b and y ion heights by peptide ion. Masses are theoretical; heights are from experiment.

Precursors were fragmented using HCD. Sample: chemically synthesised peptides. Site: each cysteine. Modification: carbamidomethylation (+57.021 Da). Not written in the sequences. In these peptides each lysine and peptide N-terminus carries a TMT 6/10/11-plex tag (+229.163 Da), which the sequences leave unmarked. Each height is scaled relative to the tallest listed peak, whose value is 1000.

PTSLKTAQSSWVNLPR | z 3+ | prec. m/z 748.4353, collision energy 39
175.119: 902 <y(1)>
193.132: 49 <y(3)(2+)>
272.172: 1000 <y(2)>
385.256: 244 <y(3)>
428.271: 293 <b(2)>
493.326: 451 <b(5)(2+)>
499.299: 305 <y(4)>
515.303: 476 <b(3)>
543.850: 354 <b(6)(2+)>
579.368: 390 <b(7)(2+)>
598.367: 293 <y(5)>
628.387: 329 <b(4)>
643.398: 500 <b(8)(2+)>
686.914: 415 <b(9)(2+)>
730.430: 792 <b(10)(2+)>
784.446: 244 <y(6)>
808.460: 159 <y(12)(2+)>
823.469: 207 <b(11)(2+)>
865.002: 110 <y(13)(2+)>
871.478: 281 <y(7)>
873.004: 110 <b(12)(2+)>
908.518: 171 <y(14)(2+)>
930.025: 195 <b(13)(2+)>
958.510: 415 <y(8)>
1035.093: 85 <b(15)(2+)>
1086.569: 207 <y(9)>
1157.606: 281 <y(10)>
1258.654: 524 <y(11)>

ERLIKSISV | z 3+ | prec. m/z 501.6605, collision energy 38
118.086: 299 <y(1)>
205.118: 1000 <y(2)>
258.161: 507 <b(2)(2+)>
314.703: 60 <b(3)(2+)>
359.213: 149 <b(1)>
371.245: 60 <b(4)(2+)>
549.874: 149 <b(5)(2+)>
572.884: 373 <y(8)(2+)>
593.390: 254 <b(6)(2+)>
628.398: 90 <b(3)>
649.932: 134 <b(7)(2+)>
693.448: 60 <b(8)(2+)>
741.482: 75 <b(4)>
762.492: 119 <y(5)>
875.576: 45 <y(6)>
988.660: 60 <y(7)>

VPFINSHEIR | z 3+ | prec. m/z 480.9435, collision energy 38
175.119: 160 <y(1)>
277.656: 140 <y(4)(2+)>
288.203: 290 <y(2)>
321.172: 60 <y(5)(2+)>
329.239: 1000 <b(1)>
378.193: 20 <y(6)(2+)>
417.246: 190 <y(3)>
426.291: 100 <b(2)>
554.305: 160 <y(4)>
556.796: 10 <y(9)(2+)>
573.360: 730 <b(3)>
641.337: 170 <y(5)>
686.444: 90 <b(4)>
755.379: 260 <y(6)>
800.487: 30 <b(5)>
868.464: 40 <y(7)>
887.519: 20 <b(6)>

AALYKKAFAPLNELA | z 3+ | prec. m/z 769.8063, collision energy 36
203.139: 267 <y(2)>
301.207: 167 <b(1)>
372.244: 167 <b(2)>
485.328: 133 <b(3)>
503.328: 67 <b(5)(2+)>
648.392: 67 <b(4)>
656.361: 133 <y(6)>
681.957: 167 <b(6)(2+)>
717.476: 367 <b(7)(2+)>
791.010: 800 <b(8)(2+)>
826.529: 1000 <b(9)(2+)>
875.055: 67 <b(10)(2+)>
912.045: 67 <y(12)(2+)>
931.597: 200 <b(11)(2+)>
988.619: 367 <b(12)(2+)>
1005.650: 33 <b(5)>
1053.140: 300 <b(13)(2+)>

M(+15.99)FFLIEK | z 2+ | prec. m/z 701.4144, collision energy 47
376.276: 1000 <y(1)>
377.206: 260 <b(1)>
505.318: 640 <y(2)>
524.274: 70 <b(2)>
618.402: 340 <y(3)>
671.342: 50 <b(3)>
731.486: 170 <y(4)>
784.427: 20 <b(4)>
878.555: 90 <y(5)>
1025.623: 50 <y(6)>

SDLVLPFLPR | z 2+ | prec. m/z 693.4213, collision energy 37
175.119: 130 <y(1)>
272.172: 270 <y(2)>
317.202: 110 <b(1)>
385.256: 60 <y(3)>
432.229: 680 <b(2)>
532.324: 20 <y(4)>
545.313: 350 <b(3)>
629.377: 360 <y(5)>
644.382: 730 <b(4)>
742.461: 210 <y(6)>
757.466: 1000 <b(5)>
841.529: 160 <y(7)>
854.518: 60 <b(6)>
954.614: 550 <y(8)>
1001.587: 320 <b(7)>
1069.641: 150 <y(9)>
1114.671: 120 <b(8)>

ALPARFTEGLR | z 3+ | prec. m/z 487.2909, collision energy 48
175.119: 730 <y(1)>
288.203: 30 <y(2)>
301.207: 890 <b(1)>
345.224: 320 <y(3)>
369.745: 70 <b(5)(2+)>
414.291: 1000 <b(2)>
443.279: 10 <b(6)(2+)>
474.267: 80 <y(4)>
475.264: 30 <y(8)(2+)>
493.803: 20 <b(7)(2+)>
511.344: 30 <b(3)>
523.791: 30 <y(9)(2+)>
558.324: 30 <b(8)(2+)>
575.315: 90 <y(5)>
582.381: 80 <b(4)>
586.835: 20 <b(9)(2+)>
722.383: 60 <y(6)>

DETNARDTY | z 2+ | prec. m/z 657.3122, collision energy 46
182.081: 230 <y(1)>
283.129: 80 <y(2)>
345.197: 640 <b(1)>
458.738: 120 <b(6)(2+)>
474.240: 680 <b(2)>
516.251: 140 <b(7)(2+)>
554.257: 80 <y(4)>
575.287: 590 <b(3)>
625.294: 100 <y(5)>
689.330: 1000 <b(4)>
739.337: 70 <y(6)>
760.367: 510 <b(5)>
840.385: 190 <y(7)>
969.427: 390 <y(8)>

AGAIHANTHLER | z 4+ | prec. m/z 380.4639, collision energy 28
175.119: 170 <y(1)>
209.126: 30 <y(3)(2+)>
277.656: 130 <y(4)(2+)>
301.207: 20 <b(1)>
304.162: 220 <y(2)>
326.502: 550 <y(8)(3+)>
328.180: 70 <y(5)(2+)>
340.208: 210 <b(5)(2+)>
358.229: 190 <b(2)>
364.197: 20 <y(9)(3+)>
375.727: 110 <b(6)(2+)>
385.201: 60 <y(6)(2+)>
417.246: 600 <y(3)>
420.720: 290 <y(7)(2+)>
429.266: 1000 <b(3)>
432.748: 200 <b(7)(2+)>
483.272: 110 <b(8)(2+)>
489.249: 450 <y(8)(2+)>
542.350: 520 <b(4)>
554.305: 140 <y(4)>
609.821: 30 <y(11)(2+)>
655.352: 110 <y(5)>
679.409: 20 <b(5)>
769.395: 140 <y(6)>
840.432: 130 <y(7)>

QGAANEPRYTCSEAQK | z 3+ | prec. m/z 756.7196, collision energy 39
358.229: 210 <b(1)>
376.276: 190 <y(1)>
415.250: 70 <b(2)>
486.287: 120 <b(3)>
504.334: 90 <y(2)>
527.286: 50 <b(8)(2+)>
557.324: 90 <b(4)>
575.371: 160 <y(3)>
671.367: 200 <b(5)>
704.414: 40 <y(4)>
734.874: 1000 <y(10)(2+)>
791.446: 70 <y(5)>
800.410: 530 <b(6)>
847.394: 80 <b(13)(2+)>
856.417: 20 <y(12)(2+)>
882.912: 30 <b(14)(2+)>
891.936: 40 <y(13)(2+)>
927.454: 20 <y(14)(2+)>
946.942: 50 <b(15)(2+)>
951.477: 50 <y(6)>
955.965: 190 <y(15)(2+)>
1052.524: 50 <y(7)>
1215.588: 30 <y(8)>

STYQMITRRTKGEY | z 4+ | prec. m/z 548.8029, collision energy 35
182.081: 250 <y(1)>
418.250: 1000 <b(2)>
581.313: 750 <b(3)>
626.003: 250 <y(13)(3+)>
709.372: 375 <b(4)>
734.401: 375 <b(10)(2+)>
840.412: 125 <b(5)>

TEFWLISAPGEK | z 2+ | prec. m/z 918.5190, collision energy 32
331.218: 110 <b(1)>
376.276: 240 <y(1)>
460.260: 290 <b(2)>
505.318: 40 <y(2)>
562.340: 30 <y(3)>
607.329: 320 <b(3)>
659.393: 1000 <y(4)>
730.430: 270 <y(5)>
793.408: 400 <b(4)>
817.462: 530 <y(6)>
906.492: 520 <b(5)>
930.546: 300 <y(7)>
1019.576: 340 <b(6)>
1043.630: 200 <y(8)>
1106.608: 190 <b(7)>
1177.646: 110 <b(8)>
1229.709: 100 <y(9)>
1376.778: 60 <y(10)>
1460.762: 30 <b(11)>
1505.820: 20 <y(11)>

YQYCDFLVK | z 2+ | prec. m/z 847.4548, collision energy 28
376.276: 1000 <y(1)>
393.234: 500 <b(1)>
475.344: 340 <y(2)>
521.292: 410 <b(2)>
588.428: 140 <y(3)>
684.355: 160 <b(3)>
735.497: 640 <y(4)>
844.386: 80 <b(4)>
850.524: 90 <y(5)>
959.413: 460 <b(5)>
1010.554: 110 <y(6)>
1106.481: 100 <b(6)>
1173.618: 120 <y(7)>
1219.566: 120 <b(7)>
1301.676: 80 <y(8)>
1318.634: 120 <b(8)>

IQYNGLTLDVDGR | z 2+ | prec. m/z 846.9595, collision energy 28
232.140: 1000 <y(2)>
343.254: 400 <b(1)>
347.167: 67 <y(3)>
446.236: 567 <y(4)>
471.313: 133 <b(2)>
634.376: 67 <b(3)>
674.347: 67 <y(6)>
748.419: 100 <b(4)>
805.441: 67 <b(5)>
918.525: 133 <b(6)>
945.500: 133 <y(9)>
1222.606: 100 <y(11)>
1247.683: 467 <b(9)>
1346.752: 67 <b(10)>
1350.665: 167 <y(12)>
1461.779: 500 <b(11)>